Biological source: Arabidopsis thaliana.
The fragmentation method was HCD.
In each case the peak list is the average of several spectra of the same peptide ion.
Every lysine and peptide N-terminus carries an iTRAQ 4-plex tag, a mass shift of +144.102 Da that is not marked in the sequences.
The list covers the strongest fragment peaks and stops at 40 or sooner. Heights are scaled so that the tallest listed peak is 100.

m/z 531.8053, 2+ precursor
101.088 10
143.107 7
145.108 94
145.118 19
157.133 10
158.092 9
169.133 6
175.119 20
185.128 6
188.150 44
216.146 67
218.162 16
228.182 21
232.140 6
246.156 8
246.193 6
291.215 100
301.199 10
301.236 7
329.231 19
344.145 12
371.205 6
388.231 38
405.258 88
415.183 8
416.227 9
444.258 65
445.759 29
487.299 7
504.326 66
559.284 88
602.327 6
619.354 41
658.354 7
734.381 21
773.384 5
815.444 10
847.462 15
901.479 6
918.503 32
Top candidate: ALDDVNK (0.99)
PTMs: only the fixed ones | Bonds covered: 6 of 6 | Organism: Arabidopsis thaliana
Labelled peaks: 291.215 y1, 405.258 y2, 504.326 y3, 619.354 y4, 734.381 y5, 847.462 y6, 216.146 b1, 329.231 b2, 444.258 b3, 559.284 b4, 658.354 b5, 388.231 y2-NH3, 487.299 y3-NH3, 602.327 y4-NH3, 188.150 a1, 301.236 a2, 344.145 internal LDD, 145.108 intact tag